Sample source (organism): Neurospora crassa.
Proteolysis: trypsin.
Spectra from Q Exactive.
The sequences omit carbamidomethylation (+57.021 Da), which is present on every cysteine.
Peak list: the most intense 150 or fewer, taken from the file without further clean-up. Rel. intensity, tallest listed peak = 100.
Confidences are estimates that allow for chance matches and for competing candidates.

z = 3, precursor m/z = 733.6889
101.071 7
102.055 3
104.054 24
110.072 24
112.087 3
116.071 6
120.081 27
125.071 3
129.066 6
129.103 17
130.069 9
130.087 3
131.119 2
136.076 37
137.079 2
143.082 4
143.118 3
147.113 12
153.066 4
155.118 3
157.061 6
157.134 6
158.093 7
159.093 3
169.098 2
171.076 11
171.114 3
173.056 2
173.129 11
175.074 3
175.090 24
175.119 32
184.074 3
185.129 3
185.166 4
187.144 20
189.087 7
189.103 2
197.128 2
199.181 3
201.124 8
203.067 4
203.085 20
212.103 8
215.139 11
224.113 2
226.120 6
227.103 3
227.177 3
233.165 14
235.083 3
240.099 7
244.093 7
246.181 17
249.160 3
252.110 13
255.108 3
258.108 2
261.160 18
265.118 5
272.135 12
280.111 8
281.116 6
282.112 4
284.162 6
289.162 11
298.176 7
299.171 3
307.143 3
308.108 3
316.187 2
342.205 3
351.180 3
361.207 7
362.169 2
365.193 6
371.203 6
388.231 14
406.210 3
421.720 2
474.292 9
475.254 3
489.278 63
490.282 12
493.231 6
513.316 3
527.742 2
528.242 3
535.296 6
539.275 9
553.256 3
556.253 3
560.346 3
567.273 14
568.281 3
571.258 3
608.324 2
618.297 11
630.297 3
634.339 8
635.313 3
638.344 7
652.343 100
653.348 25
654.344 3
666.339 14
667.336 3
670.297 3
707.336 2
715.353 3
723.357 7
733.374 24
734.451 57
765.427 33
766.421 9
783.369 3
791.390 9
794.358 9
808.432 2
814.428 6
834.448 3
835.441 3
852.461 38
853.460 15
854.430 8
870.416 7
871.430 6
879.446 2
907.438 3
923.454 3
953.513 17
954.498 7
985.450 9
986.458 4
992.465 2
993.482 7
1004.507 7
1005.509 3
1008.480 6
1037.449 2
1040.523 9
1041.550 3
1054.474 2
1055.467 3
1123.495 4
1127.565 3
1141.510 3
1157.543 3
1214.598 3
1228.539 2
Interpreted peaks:
- 175.119: y1 +R
- 289.162: y2 +N
- 388.231: y3 +V
- 489.278: y4 +T
- 652.343: y5 +Y
- 765.427: y6 +L
- 852.461: y7 +S
- 953.513: y8 +T
- 1040.523: y9 +S
- 1127.565: y10 +S
- 1214.598: y11 +S
- 203.085: b2 +MA
- 567.273: b5 +LNH
- 666.339: b6 +V
- 723.357: b7 +G
- 870.416: b8 +F
- 985.450: b9 +D
- 493.231: b9++
- 158.093: y1-NH3
- 272.135: y2-NH3
- 371.203: y3-NH3
- 634.339: y5-H2O
- 635.313: y5-NH3
- 834.448: y7-H2O
- 835.441: y7-NH3
- 1054.474: b10-H2O
- 1055.467: b10-NH3
- 527.742: b10-H2O++
- 528.242: b10-NH3++
- 1141.510: b11-H2O
- 571.258: b11-H2O++
- 1228.539: b12-H2O
- 175.090: a2
- 539.275: a5
- 638.344: a6
- 157.134: int AL-CO
- 171.076: int ST-H2O
- 173.129: int SL-CO
- 185.129: int AL
- 189.087: int ST
- 201.124: int SL
- 203.067: int DS
- 224.113: int NH-CO
- 252.110: int NH
- 265.118: int YT
- 299.171: int ALN
- 351.180: int NHV
- 365.193: int LNH
- 104.054: Imm-M
- 110.072: Imm-H
- 112.087: Imm-R-NH3
- 120.081: Imm-F
- 136.076: Imm-Y
- 137.079: Imm-Y isotope
- 490.282: y4 isotope
- 568.281: b5 isotope
- 653.348: y5 isotope
- 853.460: y7 isotope
- 986.458: b9 isotope
What it could be:
1. MALNHVGFDSSSTSLYTVNR, probability 99%
Elemental formula: C94H147N27O32S
Monoisotopic mass: 2198.0426 Da
Mass error: +1.0 ppm
Share of listed intensity explained: 59%
Protein match: acetyl-CoA C-acyltransferase (NCU05558, Q7S705)
Position in protein: 85-104
Organism: Neurospora crassa
Neutral mass: 2198.045 Da
Order not shown by the fragments: M1-A2, L3-H5